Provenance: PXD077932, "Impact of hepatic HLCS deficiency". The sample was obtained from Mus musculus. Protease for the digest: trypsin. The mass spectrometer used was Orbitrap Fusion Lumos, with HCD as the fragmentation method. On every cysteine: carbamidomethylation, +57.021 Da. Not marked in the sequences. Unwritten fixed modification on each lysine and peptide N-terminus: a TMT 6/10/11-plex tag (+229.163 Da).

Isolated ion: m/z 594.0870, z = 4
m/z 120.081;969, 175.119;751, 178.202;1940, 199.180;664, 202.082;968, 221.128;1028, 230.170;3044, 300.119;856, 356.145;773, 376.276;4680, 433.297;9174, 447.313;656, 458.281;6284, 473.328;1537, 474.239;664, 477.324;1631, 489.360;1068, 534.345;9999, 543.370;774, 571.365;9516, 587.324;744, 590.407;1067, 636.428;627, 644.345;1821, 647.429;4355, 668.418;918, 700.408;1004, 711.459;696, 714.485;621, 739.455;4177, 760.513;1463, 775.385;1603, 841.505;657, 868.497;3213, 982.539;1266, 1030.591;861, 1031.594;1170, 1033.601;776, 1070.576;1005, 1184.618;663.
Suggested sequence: IDLPAENSNSETIIITGK
Reliability: 99%
PTMs: only the fixed ones
Precursor error: -0.7 ppm
Cleavages seen: 11 of 17
Neutral mass: 2372.319 Da
What each peak is:
mz,ion
202.082,int NS
230.170,cleaved tag
376.276,y1
433.297,y2
458.281,b2
534.345,y3
543.370,a3
571.365,b3
647.429,y4
668.418,b4
711.459,a5
739.455,b5
760.513,y5
868.497,b6
982.539,b7